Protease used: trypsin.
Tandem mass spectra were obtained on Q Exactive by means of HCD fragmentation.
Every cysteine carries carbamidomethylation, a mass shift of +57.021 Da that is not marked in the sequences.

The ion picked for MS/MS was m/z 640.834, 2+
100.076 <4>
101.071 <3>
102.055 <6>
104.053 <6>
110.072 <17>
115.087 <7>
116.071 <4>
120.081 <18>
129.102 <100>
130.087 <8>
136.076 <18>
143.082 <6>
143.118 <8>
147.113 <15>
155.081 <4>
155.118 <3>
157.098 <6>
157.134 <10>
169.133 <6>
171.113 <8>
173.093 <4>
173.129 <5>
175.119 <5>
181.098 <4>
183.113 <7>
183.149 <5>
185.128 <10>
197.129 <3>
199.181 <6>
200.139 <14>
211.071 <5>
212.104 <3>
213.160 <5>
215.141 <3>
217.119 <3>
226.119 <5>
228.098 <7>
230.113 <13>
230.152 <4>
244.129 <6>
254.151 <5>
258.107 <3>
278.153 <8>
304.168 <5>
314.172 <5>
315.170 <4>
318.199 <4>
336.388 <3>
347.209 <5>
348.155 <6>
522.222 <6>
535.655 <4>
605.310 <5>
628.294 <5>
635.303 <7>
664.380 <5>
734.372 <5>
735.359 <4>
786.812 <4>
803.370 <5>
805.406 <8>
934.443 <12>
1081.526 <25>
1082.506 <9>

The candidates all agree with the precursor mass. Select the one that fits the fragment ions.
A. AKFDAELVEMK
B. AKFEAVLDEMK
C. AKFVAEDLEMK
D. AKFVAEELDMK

Answer: B

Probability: 0.99
Ion assignments:
102.055  immonium E
104.053  immonium M
120.081  immonium F
129.102  y1-H2O+
130.087  y1-NH3+
147.113  y1+
183.113  b2-NH3+
200.139  b2+
278.153  y2+
315.170  b6-NH3++
347.209  b3+
348.155  int(FEA)
522.222  y4+
605.310  y10++
635.303  y5+
734.372  y6+
805.406  y7+
934.443  y8+
1081.526  y9+